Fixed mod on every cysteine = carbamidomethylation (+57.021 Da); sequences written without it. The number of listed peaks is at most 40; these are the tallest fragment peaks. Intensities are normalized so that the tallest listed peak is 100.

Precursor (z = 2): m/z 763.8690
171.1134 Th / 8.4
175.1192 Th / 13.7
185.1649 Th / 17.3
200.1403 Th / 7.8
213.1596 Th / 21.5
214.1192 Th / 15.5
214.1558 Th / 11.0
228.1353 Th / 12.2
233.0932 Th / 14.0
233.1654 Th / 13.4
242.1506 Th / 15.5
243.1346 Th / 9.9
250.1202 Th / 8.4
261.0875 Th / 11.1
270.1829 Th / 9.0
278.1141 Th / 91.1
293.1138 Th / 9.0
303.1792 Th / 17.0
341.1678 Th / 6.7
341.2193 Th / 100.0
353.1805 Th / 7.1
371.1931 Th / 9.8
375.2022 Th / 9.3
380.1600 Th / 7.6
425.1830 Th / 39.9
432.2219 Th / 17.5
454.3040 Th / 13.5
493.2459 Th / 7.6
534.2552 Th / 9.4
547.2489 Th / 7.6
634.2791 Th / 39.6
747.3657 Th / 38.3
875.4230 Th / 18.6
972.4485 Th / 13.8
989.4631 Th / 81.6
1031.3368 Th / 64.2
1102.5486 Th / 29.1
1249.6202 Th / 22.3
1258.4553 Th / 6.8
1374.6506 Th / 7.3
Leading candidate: YNFINQLSDEQR - 0.99
Modified residues: none; Molecular formula: C66H99N19O23; Monoisotopic mass: 1525.7161 Da; Error: +4.8 ppm; Share of listed intensity explained: 59%; Bonds covered: 10 of 11; Measured neutral mass: 1525.723 Da
Peak annotations:
m/z 175.1192: y_1
m/z 200.1403: internal IN-CO
m/z 214.1558: internal QL-CO
m/z 228.1353: internal IN
m/z 242.1506: internal QL
m/z 250.1202: a_2
m/z 261.0875: b_2-NH3
m/z 278.1141: b_2
m/z 303.1792: y_2
m/z 375.2022: internal NFI
m/z 425.1830: b_3
m/z 432.2219: y_3
m/z 547.2489: y_4
m/z 634.2791: y_5
m/z 747.3657: y_6
m/z 875.4230: y_7
m/z 972.4485: y_8-NH3
m/z 989.4631: y_8
m/z 1102.5486: y_9
m/z 1249.6202: y_10

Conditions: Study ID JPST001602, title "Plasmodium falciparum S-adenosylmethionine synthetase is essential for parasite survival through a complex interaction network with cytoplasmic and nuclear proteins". Sample details: organism: Plasmodium falciparum; strain: NF54; extract: streptavidin pull-down of biotinylated proteins; method: nanoLC-MS/MS Orbitrap Exploris 480 DDA positive mode. Peptides were produced with trypsin as the protease. Fragmentation | HCD.